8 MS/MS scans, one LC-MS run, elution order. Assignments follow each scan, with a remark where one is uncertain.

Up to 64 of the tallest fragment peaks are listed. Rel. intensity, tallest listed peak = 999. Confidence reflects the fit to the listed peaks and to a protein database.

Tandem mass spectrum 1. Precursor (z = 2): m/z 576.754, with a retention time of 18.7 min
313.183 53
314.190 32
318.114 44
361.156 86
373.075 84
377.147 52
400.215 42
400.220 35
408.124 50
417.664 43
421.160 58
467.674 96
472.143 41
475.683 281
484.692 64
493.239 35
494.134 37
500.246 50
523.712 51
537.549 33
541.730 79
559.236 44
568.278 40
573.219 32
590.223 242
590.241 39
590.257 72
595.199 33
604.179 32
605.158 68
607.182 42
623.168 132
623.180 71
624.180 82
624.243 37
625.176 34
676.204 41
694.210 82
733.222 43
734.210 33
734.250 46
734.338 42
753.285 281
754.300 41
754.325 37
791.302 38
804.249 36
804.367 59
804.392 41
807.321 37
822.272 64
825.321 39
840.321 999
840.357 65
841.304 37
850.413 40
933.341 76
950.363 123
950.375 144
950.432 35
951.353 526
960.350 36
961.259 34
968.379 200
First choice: ALQSYY(ph)EAK
Estimated confidence: confident
PTMs: phosphorylation on Y6; Measured neutral mass: 1151.493 Da; Residues the ladder does not order: A1-L2, Y6-K9
Marked peaks:
313.183 53 b3
314.190 32 ?
318.114 44 ?
361.156 86 ?
373.075 84 ?
377.147 52 y5++
400.215 42 ?
400.220 35 b4
408.124 50 ?
417.664 43 ?
421.160 58 ?
467.674 96 ?
472.143 41 ?
475.683 281 y7-H2O++
484.692 64 y7++
493.239 35 ?
494.134 37 internal SYY(ph)
500.246 50 ?
523.712 51 ?
537.549 33 ?
541.730 79 ?
559.236 44 ?
568.278 40 ?
573.219 32 ?
590.223 242 y4
590.241 39 ?
590.257 72 ?
595.199 33 ?
604.179 32 ?
605.158 68 ?
607.182 42 internal YY(ph)EA
623.168 132 ?
623.180 71 ?
624.180 82 ?
624.243 37 ?
625.176 34 ?
676.204 41 ?
694.210 82 ?
733.222 43 ?
734.210 33 ?
734.250 46 ?
734.338 42 ?
753.285 281 y5
754.300 41 ?
754.325 37 ?
791.302 38 ?
804.249 36 ?
804.367 59 ?
804.392 41 ?
807.321 37 ?
822.272 64 ?
825.321 39 ?
840.321 999 y6
840.357 65 ?
841.304 37 ?
850.413 40 ?
933.341 76 ?
950.363 123 y7-H2O
950.375 144 ?
950.432 35 ?
951.353 526 y7-NH3
960.350 36 ?
961.259 34 ?
968.379 200 y7

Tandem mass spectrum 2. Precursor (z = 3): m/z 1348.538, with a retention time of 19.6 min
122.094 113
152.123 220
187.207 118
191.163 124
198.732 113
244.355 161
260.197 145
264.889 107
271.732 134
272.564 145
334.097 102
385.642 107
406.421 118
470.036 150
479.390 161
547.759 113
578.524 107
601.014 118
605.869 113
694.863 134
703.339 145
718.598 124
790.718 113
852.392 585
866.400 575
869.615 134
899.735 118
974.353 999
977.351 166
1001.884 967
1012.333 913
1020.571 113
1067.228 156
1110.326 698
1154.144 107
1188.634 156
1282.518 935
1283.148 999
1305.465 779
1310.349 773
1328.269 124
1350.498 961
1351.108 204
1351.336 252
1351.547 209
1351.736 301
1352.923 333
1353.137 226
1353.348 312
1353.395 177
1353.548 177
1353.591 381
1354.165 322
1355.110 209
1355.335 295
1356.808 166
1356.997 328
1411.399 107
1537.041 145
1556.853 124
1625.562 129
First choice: LHSAEQDADDEAADDTDDTSSVTSSASSTTS(ph)SQSGSGTSR
Estimated confidence: unlikely
Lower-ranked matches: LHSAEQDADDEAADDTDDTSSVTSSASST(ph)TSSQSGSGTSR [unlikely]; LHSAEQDADDEAADDTDDTSSVTSSASS(ph)TTSSQSGSGTSR [unlikely]; LHSAEQDADDEAADDTDDTSSVTSSAS(ph)STTSSQSGSGTSR [unlikely]
Too few site-determining ions to place the modification firmly.
Measured neutral mass: 4042.592 Da
Marked peaks for the leading candidate:
122.094 113 ?
152.123 220 ?
187.207 118 ?
191.163 124 ?
198.732 113 ?
244.355 161 ?
260.197 145 ?
264.889 107 ?
271.732 134 ?
272.564 145 ?
334.097 102 ?
385.642 107 ?
406.421 118 ?
470.036 150 ?
479.390 161 ?
547.759 113 ?
578.524 107 ?
601.014 118 ?
605.869 113 ?
694.863 134 ?
703.339 145 ?
718.598 124 ?
790.718 113 ?
852.392 585 b8
866.400 575 y9
869.615 134 ?
899.735 118 ?
974.353 999 ?
977.351 166 ?
1001.884 967 ?
1012.333 913 ?
1020.571 113 ?
1067.228 156 ?
1110.326 698 ?
1154.144 107 ?
1188.634 156 ?
1282.518 935 b12
1283.148 999 ?
1305.465 779 ?
1310.349 773 ?
1328.269 124 ?
1350.498 961 ?
1351.108 204 ?
1351.336 252 ?
1351.547 209 ?
1351.736 301 ?
1352.923 333 ?
1353.137 226 ?
1353.348 312 ?
1353.395 177 ?
1353.548 177 b13
1353.591 381 ?
1354.165 322 ?
1355.110 209 ?
1355.335 295 ?
1356.808 166 ?
1356.997 328 ?
1411.399 107 ?
1537.041 145 ?
1556.853 124 ?
1625.562 129 ?

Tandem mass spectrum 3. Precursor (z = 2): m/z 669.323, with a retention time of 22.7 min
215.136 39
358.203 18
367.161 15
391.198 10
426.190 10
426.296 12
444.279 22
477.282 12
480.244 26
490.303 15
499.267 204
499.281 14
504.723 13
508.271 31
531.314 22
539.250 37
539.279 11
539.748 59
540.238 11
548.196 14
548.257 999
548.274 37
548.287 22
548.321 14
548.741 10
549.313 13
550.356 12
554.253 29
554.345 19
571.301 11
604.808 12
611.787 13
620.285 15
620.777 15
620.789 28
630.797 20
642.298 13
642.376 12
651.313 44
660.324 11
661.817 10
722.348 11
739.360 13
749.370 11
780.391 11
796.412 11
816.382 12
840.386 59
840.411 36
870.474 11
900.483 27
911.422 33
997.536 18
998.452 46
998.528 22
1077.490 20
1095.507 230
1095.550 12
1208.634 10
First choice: EIPSAT(ph)QSPISK
Estimated confidence: likely
Lower-ranked matches: EIPSATQS(ph)PISK [unlikely]
Too few site-determining ions to place the modification firmly.
From protein: Myb-binding protein 1A (MYBBP1A, Q9BQG0); Residues: 1156-1167; Measured neutral mass: 1336.631 Da
Marked peaks for the leading candidate:
215.136 39 a2
358.203 18 ?
367.161 15 ?
391.198 10 ?
426.190 10 ?
426.296 12 ?
444.279 22 y4
477.282 12 ?
480.244 26 b5-H2O
490.303 15 ?
499.267 204 y10-H3PO4++
499.281 14 ?
504.723 13 ?
508.271 31 ?
531.314 22 y5
539.250 37 y10-H2O++
539.279 11 ?
539.748 59 y10-NH3++
540.238 11 ?
548.196 14 ?
548.257 999 y10++
548.274 37 ?
548.287 22 ?
548.321 14 ?
548.741 10 ?
549.313 13 ?
550.356 12 ?
554.253 29 ?
554.345 19 ?
571.301 11 ?
604.808 12 ?
611.787 13 ?
620.285 15 ?
620.777 15 ?
620.789 28 ?
630.797 20 ?
642.298 13 ?
642.376 12 ?
651.313 44 ?
660.324 11 ?
661.817 10 ?
722.348 11 ?
739.360 13 ?
749.370 11 ?
780.391 11 ?
796.412 11 ?
816.382 12 ?
840.386 59 y7
840.411 36 ?
870.474 11 ?
900.483 27 y9-H3PO4
911.422 33 y8
997.536 18 y10-H3PO4
998.452 46 y9
998.528 22 ?
1077.490 20 y10-H2O
1095.507 230 y10
1095.550 12 ?
1208.634 10 ?

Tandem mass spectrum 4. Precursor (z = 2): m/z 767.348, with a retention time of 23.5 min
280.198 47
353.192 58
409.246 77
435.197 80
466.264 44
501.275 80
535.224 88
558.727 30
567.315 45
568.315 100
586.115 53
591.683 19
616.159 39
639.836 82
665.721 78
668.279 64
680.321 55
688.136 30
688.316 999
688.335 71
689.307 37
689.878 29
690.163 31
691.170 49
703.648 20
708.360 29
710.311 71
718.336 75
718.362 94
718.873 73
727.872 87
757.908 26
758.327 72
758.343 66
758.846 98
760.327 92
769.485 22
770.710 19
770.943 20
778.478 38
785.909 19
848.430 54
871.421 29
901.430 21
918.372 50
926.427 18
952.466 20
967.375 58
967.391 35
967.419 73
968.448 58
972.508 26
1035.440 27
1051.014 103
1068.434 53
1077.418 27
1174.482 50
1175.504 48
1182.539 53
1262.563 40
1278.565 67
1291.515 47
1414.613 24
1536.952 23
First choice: GTPPLTPSDS(ph)PQTR
Estimated confidence: probable
PTMs: phosphorylation on S10; From protein: Zinc finger CCHC domain-containing protein 8 (ZCCHC8, Q6NZY4); Residues: 491-504; Measured neutral mass: 1532.681 Da; Residues the ladder does not order: G1-T2, P4-L5, P7-D9, P11-R14
Marked peaks:
280.198 47 ?
353.192 58 ?
409.246 77 internal TPPL
435.197 80 ?
466.264 44 b5
501.275 80 y4
535.224 88 ?
558.727 30 ?
567.315 45 b6
568.315 100 ?
586.115 53 ?
591.683 19 ?
616.159 39 ?
639.836 82 ?
665.721 78 ?
668.279 64 y5
680.321 55 ?
688.136 30 ?
688.316 999 y12++
688.335 71 ?
689.307 37 ?
689.878 29 ?
690.163 31 ?
691.170 49 ?
703.648 20 ?
708.360 29 ?
710.311 71 ?
718.336 75 ?
718.362 94 prec-H3PO4++
718.873 73 ?
727.872 87 ?
757.908 26 ?
758.327 72 ?
758.343 66 prec-H2O++
758.846 98 prec-NH3++
760.327 92 ?
769.485 22 ?
770.710 19 ?
770.943 20 ?
778.478 38 ?
785.909 19 ?
848.430 54 b9-H2O
871.421 29 ?
901.430 21 ?
918.372 50 ?
926.427 18 ?
952.466 20 ?
967.375 58 ?
967.391 35 y8
967.419 73 ?
968.448 58 ?
972.508 26 ?
1035.440 27 ?
1051.014 103 ?
1068.434 53 y9
1077.418 27 ?
1174.482 50 ?
1175.504 48 ?
1182.539 53 ?
1262.563 40 ?
1278.565 67 y11
1291.515 47 ?
1414.613 24 ?
1536.952 23 ?

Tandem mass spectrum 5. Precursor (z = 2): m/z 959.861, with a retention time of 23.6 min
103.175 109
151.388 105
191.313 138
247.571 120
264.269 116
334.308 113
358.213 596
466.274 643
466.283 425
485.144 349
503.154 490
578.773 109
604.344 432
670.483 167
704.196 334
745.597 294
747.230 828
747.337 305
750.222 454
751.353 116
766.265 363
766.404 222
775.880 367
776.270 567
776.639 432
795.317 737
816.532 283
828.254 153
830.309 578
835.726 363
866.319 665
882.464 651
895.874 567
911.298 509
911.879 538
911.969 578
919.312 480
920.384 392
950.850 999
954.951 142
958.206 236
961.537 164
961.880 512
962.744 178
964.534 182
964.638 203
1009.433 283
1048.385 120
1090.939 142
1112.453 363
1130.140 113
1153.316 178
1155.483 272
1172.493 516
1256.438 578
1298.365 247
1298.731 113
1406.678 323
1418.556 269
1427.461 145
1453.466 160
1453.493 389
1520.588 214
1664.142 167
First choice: STAY(ph)EDYY(ph)YHPPPR
Estimated confidence: probable
PTMs: phosphorylation on Y4 and phosphorylation on Y8; From protein: Heterogeneous nuclear ribonucleoprotein R (HNRNPR, O43390); Residues: 428-441; Measured neutral mass: 1917.707 Da; Residues the ladder does not order: S1-A3, E5-D6, Y9-H10, P11-R14
Marked peaks:
103.175 109 ?
151.388 105 ?
191.313 138 ?
247.571 120 ?
264.269 116 ?
334.308 113 ?
358.213 596 ?
466.274 643 y4
466.283 425 ?
485.144 349 b4-H2O
503.154 490 b4
578.773 109 ?
604.344 432 ?
670.483 167 ?
704.196 334 ?
745.597 294 ?
747.230 828 b6
747.337 305 ?
750.222 454 ?
751.353 116 ?
766.265 363 ?
766.404 222 y6
775.880 367 ?
776.270 567 ?
776.639 432 ?
795.317 737 ?
816.532 283 ?
828.254 153 ?
830.309 578 y11++
835.726 363 ?
866.319 665 ?
882.464 651 ?
895.874 567 ?
911.298 509 ?
911.879 538 ?
911.969 578 ?
919.312 480 ?
920.384 392 ?
950.850 999 prec-H2O++
954.951 142 ?
958.206 236 ?
961.537 164 ?
961.880 512 ?
962.744 178 ?
964.534 182 ?
964.638 203 ?
1009.433 283 y7
1048.385 120 ?
1090.939 142 ?
1112.453 363 ?
1130.140 113 ?
1153.316 178 b8
1155.483 272 y8-NH3
1172.493 516 y8
1256.438 578 ?
1298.365 247 b9-H2O
1298.731 113 ?
1406.678 323 ?
1418.556 269 ?
1427.461 145 ?
1453.466 160 b10
1453.493 389 ?
1520.588 214 ?
1664.142 167 ?

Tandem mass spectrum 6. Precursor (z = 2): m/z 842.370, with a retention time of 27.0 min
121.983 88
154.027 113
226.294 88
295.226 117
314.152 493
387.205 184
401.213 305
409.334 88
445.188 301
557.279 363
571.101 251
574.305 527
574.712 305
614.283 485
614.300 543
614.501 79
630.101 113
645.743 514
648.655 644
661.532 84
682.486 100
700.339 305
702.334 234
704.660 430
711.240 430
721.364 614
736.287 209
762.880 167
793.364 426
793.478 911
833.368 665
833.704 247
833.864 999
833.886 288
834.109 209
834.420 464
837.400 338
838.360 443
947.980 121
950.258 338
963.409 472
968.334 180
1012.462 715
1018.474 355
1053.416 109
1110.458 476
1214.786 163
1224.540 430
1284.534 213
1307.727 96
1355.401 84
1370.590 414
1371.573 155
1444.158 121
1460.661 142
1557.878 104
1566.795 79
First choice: QGQFLGSETS(ph)PAPER
Estimated confidence: likely
Lower-ranked matches: QGQFLGSET(ph)SPAPER [unlikely]; QGQFLGS(ph)ETSPAPER [unlikely]
Too few site-determining ions to place the modification firmly.
From protein: Inositol-trisphosphate 3-kinase B (ITPKB, P27987); Residues: 346-360; Measured neutral mass: 1682.725 Da
Marked peaks for the leading candidate:
121.983 88 ?
154.027 113 ?
226.294 88 ?
295.226 117 ?
314.152 493 b3
387.205 184 ?
401.213 305 y3
409.334 88 ?
445.188 301 ?
557.279 363 b5-NH3
571.101 251 ?
574.305 527 b5
574.712 305 ?
614.283 485 ?
614.300 543 b6-NH3
614.501 79 ?
630.101 113 ?
645.743 514 ?
648.655 644 ?
661.532 84 ?
682.486 100 ?
700.339 305 b7-H2O
702.334 234 ?
704.660 430 ?
711.240 430 ?
721.364 614 ?
736.287 209 ?
762.880 167 ?
793.364 426 ?
793.478 911 ?
833.368 665 prec-H2O++
833.704 247 ?
833.864 999 prec-NH3++
833.886 288 ?
834.109 209 ?
834.420 464 ?
837.400 338 ?
838.360 443 ?
947.980 121 ?
950.258 338 ?
963.409 472 ?
968.334 180 ?
1012.462 715 y10-H3PO4
1018.474 355 ?
1053.416 109 y9
1110.458 476 y10
1214.786 163 ?
1224.540 430 ?
1284.534 213 ?
1307.727 96 ?
1355.401 84 ?
1370.590 414 y12
1371.573 155 ?
1444.158 121 ?
1460.661 142 ?
1557.878 104 ?
1566.795 79 ?

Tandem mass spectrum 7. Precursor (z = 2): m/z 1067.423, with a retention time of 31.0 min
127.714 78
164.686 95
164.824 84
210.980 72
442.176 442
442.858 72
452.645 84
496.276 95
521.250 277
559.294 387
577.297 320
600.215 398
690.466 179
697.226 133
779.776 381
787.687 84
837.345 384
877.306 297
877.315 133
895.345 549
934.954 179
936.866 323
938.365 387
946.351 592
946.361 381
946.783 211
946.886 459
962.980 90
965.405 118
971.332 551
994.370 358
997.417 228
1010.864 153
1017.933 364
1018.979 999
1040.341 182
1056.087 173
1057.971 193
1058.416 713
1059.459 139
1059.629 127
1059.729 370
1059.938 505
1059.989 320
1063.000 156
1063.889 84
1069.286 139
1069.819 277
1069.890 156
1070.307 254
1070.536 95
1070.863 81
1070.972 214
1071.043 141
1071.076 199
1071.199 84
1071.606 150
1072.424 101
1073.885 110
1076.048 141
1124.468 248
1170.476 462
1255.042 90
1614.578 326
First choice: LEY(ph)NYNS(ph)HNVYIMADK
Estimated confidence: unlikely
Lower-ranked matches: LEY(ph)NYNSHNVY(ph)IMADK [unlikely]; LEYNY(ph)NSHNVY(ph)IMADK [unlikely]; LEYNY(ph)NS(ph)HNVYIMADK [unlikely]
Too few site-determining ions to place the modification firmly.
From protein: Green fluorescent protein (GFP, P42212); Residues: 141-156; Measured neutral mass: 2132.831 Da
Marked peaks for the leading candidate:
127.714 78 ?
164.686 95 ?
164.824 84 ?
210.980 72 ?
442.176 442 ?
442.858 72 ?
452.645 84 ?
496.276 95 ?
521.250 277 ?
559.294 387 y5-H2O
577.297 320 y5
600.215 398 b4
690.466 179 ?
697.226 133 ?
779.776 381 ?
787.687 84 ?
837.345 384 ?
877.306 297 ?
877.315 133 b6
895.345 549 ?
934.954 179 ?
936.866 323 b14++
938.365 387 ?
946.351 592 b7-H3PO4
946.361 381 y14++
946.783 211 ?
946.886 459 ?
962.980 90 ?
965.405 118 ?
971.332 551 ?
994.370 358 b15++
997.417 228 ?
1010.864 153 y15++
1017.933 364 ?
1018.979 999 ?
1040.341 182 ?
1056.087 173 ?
1057.971 193 ?
1058.416 713 prec-H2O++
1059.459 139 ?
1059.629 127 ?
1059.729 370 ?
1059.938 505 ?
1059.989 320 ?
1063.000 156 ?
1063.889 84 ?
1069.286 139 ?
1069.819 277 ?
1069.890 156 ?
1070.307 254 ?
1070.536 95 ?
1070.863 81 ?
1070.972 214 ?
1071.043 141 ?
1071.076 199 ?
1071.199 84 ?
1071.606 150 ?
1072.424 101 ?
1073.885 110 ?
1076.048 141 ?
1124.468 248 ?
1170.476 462 ?
1255.042 90 ?
1614.578 326 ?

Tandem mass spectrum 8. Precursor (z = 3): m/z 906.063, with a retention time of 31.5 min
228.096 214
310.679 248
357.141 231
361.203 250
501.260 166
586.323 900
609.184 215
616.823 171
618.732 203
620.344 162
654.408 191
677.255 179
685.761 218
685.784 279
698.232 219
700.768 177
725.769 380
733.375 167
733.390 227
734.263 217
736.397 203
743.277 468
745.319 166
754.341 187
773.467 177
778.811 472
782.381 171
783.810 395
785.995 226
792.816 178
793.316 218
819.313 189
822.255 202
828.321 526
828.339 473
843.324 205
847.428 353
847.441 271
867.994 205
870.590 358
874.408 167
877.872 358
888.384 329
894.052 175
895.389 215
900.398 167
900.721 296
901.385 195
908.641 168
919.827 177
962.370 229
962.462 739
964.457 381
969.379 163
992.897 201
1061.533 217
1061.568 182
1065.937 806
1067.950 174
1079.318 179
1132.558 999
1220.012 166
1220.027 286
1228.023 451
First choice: S(ph)SAEDRSPENTGSSVAVDNFPQVDK
Estimated confidence: possible
Lower-ranked matches: SSAEDRS(ph)PENTGSSVAVDNFPQVDK [unlikely]; SS(ph)AEDRSPENTGSSVAVDNFPQVDK [unlikely]
Too few site-determining ions to place the modification firmly.
From protein: Coiled-coil domain-containing protein 186 (CCDC186, Q7Z3E2); Residues: 734-758; Measured neutral mass: 2715.167 Da
Marked peaks for the leading candidate:
228.096 214 b3-H3PO4
310.679 248 ?
357.141 231 b4-H3PO4
361.203 250 y3
501.260 166 ?
586.323 900 y5
609.184 215 ?
616.823 171 ?
618.732 203 b11-H2O++
620.344 162 ?
654.408 191 ?
677.255 179 ?
685.761 218 ?
685.784 279 ?
698.232 219 ?
700.768 177 ?
725.769 380 ?
733.375 167 ?
733.390 227 y6
734.263 217 b14-H2O++
736.397 203 ?
743.277 468 b14++
745.319 166 ?
754.341 187 ?
773.467 177 ?
778.811 472 ?
782.381 171 y15++
783.810 395 b15-H2O++
785.995 226 ?
792.816 178 b15++
793.316 218 b15++ 13C
819.313 189 b16-H2O++
822.255 202 ?
828.321 526 ?
828.339 473 b16++
843.324 205 ?
847.428 353 y7
847.441 271 ?
867.994 205 ?
870.590 358 ?
874.408 167 ?
877.872 358 b17++
888.384 329 ?
894.052 175 ?
895.389 215 ?
900.398 167 prec-NH3+++
900.721 296 ?
901.385 195 ?
908.641 168 ?
919.827 177 ?
962.370 229 ?
962.462 739 y8
964.457 381 ?
969.379 163 ?
992.897 201 ?
1061.533 217 y9
1061.568 182 ?
1065.937 806 b20++
1067.950 174 ?
1079.318 179 ?
1132.558 999 y10
1220.012 166 ?
1220.027 286 ?
1228.023 451 b23++

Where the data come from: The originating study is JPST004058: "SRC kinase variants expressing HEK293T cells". Sample organism: Homo sapiens. The sample: strain: HEK293T; material: cell lysate; extract: TiO2 phosphopeptide enrichment. Cleaved with trypsin.